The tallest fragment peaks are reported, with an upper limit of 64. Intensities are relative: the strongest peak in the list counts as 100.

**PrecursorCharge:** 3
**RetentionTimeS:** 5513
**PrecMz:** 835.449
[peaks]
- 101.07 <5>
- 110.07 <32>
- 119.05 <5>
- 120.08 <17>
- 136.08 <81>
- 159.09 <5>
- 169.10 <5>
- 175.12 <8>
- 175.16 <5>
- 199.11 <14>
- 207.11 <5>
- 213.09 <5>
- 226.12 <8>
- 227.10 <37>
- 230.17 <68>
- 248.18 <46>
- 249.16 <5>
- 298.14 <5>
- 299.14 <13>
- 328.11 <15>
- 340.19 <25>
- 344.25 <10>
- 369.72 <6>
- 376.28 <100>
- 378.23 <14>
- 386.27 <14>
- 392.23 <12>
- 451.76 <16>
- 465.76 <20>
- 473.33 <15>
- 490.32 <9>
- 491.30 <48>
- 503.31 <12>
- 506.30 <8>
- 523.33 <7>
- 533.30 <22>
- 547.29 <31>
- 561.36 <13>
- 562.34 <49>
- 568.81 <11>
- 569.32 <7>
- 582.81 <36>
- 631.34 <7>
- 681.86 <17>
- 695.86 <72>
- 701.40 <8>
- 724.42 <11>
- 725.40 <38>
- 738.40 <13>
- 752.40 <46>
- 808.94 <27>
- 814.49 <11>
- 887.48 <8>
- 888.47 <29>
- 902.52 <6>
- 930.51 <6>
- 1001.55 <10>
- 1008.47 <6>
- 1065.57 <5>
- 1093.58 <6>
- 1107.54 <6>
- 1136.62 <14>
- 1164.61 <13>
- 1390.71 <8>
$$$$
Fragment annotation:
Imm-H: 110.07
Imm-F: 120.08
Imm-Y: 136.08
internal-AP: 169.10
internal-PE-CO: 199.11
internal-PE: 227.10
intact tag: 230.17
internal-APE: 298.14
internal-PEL: 340.19
y1+: 376.28
b1+: 386.27
b4++: 392.23
b5++: 465.76
y2+: 491.30
b2-NH3+: 506.30
b2+: 523.33
b6++: 547.29
y3+: 562.34
b7++: 582.81
b8++: 631.34
b9++: 695.86
y4+: 725.40
b10++: 752.40
b11++: 808.94
y5+: 888.47
a5+: 902.52
b5+: 930.51
y6+: 1001.55
b6+: 1093.58
a7+: 1136.62
b7+: 1164.61
b9+: 1390.71
Top candidate: (tmt)-RHPYFYAPELLYYAN(deam)K(tmt), probability 98%
Mods: a TMT 6/10/11-plex tag on the N-terminus, deamidation on N15 and a TMT 6/10/11-plex tag on K16
Chemical formula: C116[13C]8H176N24[15N]2O29
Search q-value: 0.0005
Protein match: Albumin (ALB, P02769)
Protein positions: 168-183
Protein's organism: Bos taurus
Precursor neutral mass: 2503.325 Da

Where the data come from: The sample material stems from Bos taurus. The sample: material: serum. Digest: trypsin. Spectra were acquired on Q Exactive.